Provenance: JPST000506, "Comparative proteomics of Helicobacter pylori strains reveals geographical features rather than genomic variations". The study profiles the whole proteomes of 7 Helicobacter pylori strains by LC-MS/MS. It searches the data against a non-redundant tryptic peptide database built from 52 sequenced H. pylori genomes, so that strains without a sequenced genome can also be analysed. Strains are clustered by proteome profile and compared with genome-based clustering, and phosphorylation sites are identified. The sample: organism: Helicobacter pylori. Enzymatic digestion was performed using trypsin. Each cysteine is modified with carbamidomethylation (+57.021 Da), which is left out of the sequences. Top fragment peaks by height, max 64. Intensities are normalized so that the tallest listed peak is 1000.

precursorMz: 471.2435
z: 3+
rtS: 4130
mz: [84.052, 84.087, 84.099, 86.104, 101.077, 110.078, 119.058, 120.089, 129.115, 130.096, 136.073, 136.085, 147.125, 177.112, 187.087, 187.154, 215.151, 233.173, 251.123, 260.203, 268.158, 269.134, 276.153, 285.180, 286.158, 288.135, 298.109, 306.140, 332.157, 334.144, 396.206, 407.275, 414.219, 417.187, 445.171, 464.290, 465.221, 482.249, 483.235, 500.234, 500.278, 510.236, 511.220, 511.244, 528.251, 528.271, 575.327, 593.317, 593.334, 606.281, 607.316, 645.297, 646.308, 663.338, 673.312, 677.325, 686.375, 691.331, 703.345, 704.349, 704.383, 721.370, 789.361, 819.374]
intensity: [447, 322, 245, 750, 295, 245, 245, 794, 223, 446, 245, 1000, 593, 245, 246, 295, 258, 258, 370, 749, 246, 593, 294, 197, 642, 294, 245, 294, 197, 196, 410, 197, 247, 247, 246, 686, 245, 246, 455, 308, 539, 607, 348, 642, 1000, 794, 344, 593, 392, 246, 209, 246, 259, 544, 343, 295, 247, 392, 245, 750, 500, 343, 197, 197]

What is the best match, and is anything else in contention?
{"ERQNYQEGFLK": 0.99}

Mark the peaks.
b4 (528.251); y6-NH3 (704.349); y2 (260.203); y4 (464.290); b2 (286.158); b4-H2O (510.236); b2-NH3 (269.134); a5 (663.338); b3-H2O (396.206); y5 (593.334); b5 (691.331); b4-NH3 (511.220); y5-H2O (575.327); b5-H2O (673.312); y6 (721.370); b3 (414.219); Y immonium (136.073); parent-H2O³⁺ (465.221); R immonium (129.115); y3 (407.275); b6 (819.374); int EGF (334.144)

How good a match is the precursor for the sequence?
m/z calculated: 471.2370. Resulting error: +13.8 ppm.